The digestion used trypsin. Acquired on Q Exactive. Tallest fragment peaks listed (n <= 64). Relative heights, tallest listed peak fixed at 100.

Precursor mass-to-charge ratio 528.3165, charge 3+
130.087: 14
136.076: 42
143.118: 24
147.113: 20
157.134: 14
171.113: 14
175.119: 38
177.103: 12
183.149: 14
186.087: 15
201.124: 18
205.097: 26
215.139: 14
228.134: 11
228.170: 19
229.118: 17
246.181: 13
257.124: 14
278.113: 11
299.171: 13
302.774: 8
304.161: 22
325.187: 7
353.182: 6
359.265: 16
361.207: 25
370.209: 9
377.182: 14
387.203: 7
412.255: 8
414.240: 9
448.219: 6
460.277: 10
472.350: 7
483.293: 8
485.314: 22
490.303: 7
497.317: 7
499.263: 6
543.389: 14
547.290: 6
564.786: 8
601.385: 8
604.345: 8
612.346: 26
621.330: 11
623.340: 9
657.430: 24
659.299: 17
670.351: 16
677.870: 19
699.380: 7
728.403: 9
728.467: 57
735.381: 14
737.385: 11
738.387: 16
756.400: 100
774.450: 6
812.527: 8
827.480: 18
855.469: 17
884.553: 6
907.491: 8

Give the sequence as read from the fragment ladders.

The neutral mass calculated from the precursor m/z 528.3165 and charge 3+ is 1581.928 Da.

Start at 19.018 (water plus a proton) and follow the y series from the C-terminus:
y1 147.113: +128.095 = K
y2 246.181: +99.068 = V
y3 359.265: +113.084 = L/I
y4 472.350: +113.085 = L/I
y5 543.389: +71.039 = A
y6 657.430: +114.041 = N
y7 728.467: +71.037 = A
y ion 884.553: +156.086 = maybe R, or G + V; order not shown
MH+ - last y ion: 698.38 = a gap, left open

b ladder, read from the N-terminal end, beginning with a proton (1.007):
b2 171.113: +170.106 = maybe A + V, or G + L/I; order not shown
b ion 497.317: +326.204 = a gap, left open
b ion 612.346: +115.029 = D
b ion 699.380: +87.034 = S
b ion 756.400: +57.020 = G
b ion 855.469: +99.069 = V

Reading, N- to C-terminus: {170.106}{326.204}DSGVANALLVK (unresolved stretches are given as masses). Each L may be isoleucine.

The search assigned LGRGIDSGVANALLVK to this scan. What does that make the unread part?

The gap of 170.106 is LG, calculated 170.106.
The gap of 326.204 is RGI, calculated 326.207.
The peptide's calculated mass is 1581.920 Da.

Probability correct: 99%
Labelled peaks: y_1 +K at 147.113; y_2 +V at 246.181; y_3 +L at 359.265; y_4 +L at 472.350; y_5 +A at 543.389; y_6 +N at 657.430; y_7 +A at 728.467; y_9 +GV at 884.553; b_2 +LG at 171.113; b_5 +RGI at 497.317; b_6 +D at 612.346; b_7 +S at 699.380; b_8 +G at 756.400; b_9 +V at 855.469; y_1-17 at 130.087; y_2-18 at 228.170; b_8-18 at 738.387; b_12-18^2 at 547.290; a_2 at 143.118; a_8 at 728.403; a_9 at 827.480; int. GVA at 228.134; int. ANA at 257.124; int. NAL at 299.171; int. ANAL at 370.209; int. NALL at 412.255